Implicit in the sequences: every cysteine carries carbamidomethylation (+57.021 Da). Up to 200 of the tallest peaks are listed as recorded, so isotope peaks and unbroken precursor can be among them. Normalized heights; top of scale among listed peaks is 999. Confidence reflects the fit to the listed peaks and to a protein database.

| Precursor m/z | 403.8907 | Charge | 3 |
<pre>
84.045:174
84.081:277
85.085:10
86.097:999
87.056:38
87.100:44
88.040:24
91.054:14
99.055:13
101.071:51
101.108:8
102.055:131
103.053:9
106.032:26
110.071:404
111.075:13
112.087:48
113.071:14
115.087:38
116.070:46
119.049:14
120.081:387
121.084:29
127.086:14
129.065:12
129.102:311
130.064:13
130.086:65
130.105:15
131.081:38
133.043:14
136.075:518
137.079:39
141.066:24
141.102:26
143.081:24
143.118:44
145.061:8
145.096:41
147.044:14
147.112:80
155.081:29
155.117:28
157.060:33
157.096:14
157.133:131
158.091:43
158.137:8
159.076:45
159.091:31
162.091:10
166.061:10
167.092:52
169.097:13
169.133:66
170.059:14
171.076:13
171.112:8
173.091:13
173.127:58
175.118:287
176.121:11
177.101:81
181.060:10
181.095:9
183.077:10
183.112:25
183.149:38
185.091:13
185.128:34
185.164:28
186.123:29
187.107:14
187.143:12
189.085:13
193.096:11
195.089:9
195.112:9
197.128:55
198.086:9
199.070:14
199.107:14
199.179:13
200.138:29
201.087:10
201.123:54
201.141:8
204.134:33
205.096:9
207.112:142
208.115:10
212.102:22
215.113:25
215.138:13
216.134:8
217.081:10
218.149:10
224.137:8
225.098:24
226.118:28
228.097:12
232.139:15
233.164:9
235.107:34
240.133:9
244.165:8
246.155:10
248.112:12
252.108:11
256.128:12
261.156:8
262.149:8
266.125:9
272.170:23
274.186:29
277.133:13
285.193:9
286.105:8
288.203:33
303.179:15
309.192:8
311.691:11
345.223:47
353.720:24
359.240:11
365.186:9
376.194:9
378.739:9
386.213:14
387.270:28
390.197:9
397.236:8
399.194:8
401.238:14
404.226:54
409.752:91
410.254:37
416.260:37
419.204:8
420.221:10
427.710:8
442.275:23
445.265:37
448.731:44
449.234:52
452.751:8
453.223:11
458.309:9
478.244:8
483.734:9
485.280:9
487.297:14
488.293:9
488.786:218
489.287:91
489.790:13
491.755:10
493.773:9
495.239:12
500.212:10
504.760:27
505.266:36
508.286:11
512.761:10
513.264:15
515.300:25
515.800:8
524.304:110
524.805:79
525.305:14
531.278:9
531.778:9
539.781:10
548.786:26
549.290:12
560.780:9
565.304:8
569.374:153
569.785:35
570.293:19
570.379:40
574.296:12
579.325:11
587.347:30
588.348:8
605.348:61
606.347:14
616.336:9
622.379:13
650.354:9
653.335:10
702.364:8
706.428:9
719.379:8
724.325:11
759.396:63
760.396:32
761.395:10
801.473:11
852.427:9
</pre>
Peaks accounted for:
y1 175.118
y2 288.203
y3 359.240
y5 569.374
y5 2+ 285.193
y6 706.428
y6 2+ 353.720
y7 2+ 397.236
y9 2+ 505.266
y10 2+ 548.786
b2 201.123
y1-NH3 158.091
y8-H2O 2+ 452.751
y10-H2O 2+ 539.781
b2-H2O 183.112
a2 173.127
imm. E-H2O 84.045
imm. L/I 86.097
imm. E 102.055
imm. H 110.071
imm. R-NH3 112.087
imm. L/I isotope 87.100
imm. H isotope 111.075
y1 isotope 176.121
y10 2+ isotope 549.290
y5 isotope 570.379
First choice: LSSESHPIALR (secure, 98%)
Elemental formula: C52H88N16O17 | Calculated monoisotopic mass: 1208.6513 Da | Matched intensity: 32% | Bond coverage: 8 of 10 | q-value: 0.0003 | Protein's organism: Phaeodactylum tricornutum | Stretches of unproven order: S3-E4, P7-I8

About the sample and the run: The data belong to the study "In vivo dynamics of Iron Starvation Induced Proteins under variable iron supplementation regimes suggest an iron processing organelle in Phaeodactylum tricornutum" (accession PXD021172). The specimen is from Phaeodactylum tricornutum. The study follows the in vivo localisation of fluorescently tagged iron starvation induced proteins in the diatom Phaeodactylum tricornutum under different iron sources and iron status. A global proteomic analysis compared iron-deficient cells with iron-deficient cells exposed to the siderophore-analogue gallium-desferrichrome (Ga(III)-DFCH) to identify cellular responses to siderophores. The digesting enzyme was trypsin. Mass spectrometer used: Q Exactive Plus.